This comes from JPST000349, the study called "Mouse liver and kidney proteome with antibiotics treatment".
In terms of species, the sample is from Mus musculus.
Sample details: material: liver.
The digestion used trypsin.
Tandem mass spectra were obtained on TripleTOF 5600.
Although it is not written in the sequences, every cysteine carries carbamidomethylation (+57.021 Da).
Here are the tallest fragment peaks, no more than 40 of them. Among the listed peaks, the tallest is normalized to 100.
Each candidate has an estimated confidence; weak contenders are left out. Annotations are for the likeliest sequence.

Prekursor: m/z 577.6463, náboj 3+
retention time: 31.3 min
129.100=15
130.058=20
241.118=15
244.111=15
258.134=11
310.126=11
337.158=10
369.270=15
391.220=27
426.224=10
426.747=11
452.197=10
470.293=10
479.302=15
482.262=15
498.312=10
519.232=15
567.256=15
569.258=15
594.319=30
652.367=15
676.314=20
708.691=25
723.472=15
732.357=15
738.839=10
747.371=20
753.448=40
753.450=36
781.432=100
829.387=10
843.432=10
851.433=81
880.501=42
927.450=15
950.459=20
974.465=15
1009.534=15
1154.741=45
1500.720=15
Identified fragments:
  129.100 y1-18
  391.220 b6(2+)
  426.224 y7(2+)
  479.302 y4
  498.312 b4
  594.319 y5
  781.432 b6
  851.433 y7
  880.501 b7
  1009.534 b8
Candidates:
1) IVREPWVEQDKFGK: high
Modified residues: none
Precursor mass error: +1.1 ppm
Matched intensity: 40%
Backbone bonds with an ion: 6 of 13
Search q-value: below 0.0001
Protein's organism: Mus musculus
Residues the ladder does not order: I1-E4, P5-W6, K11-K14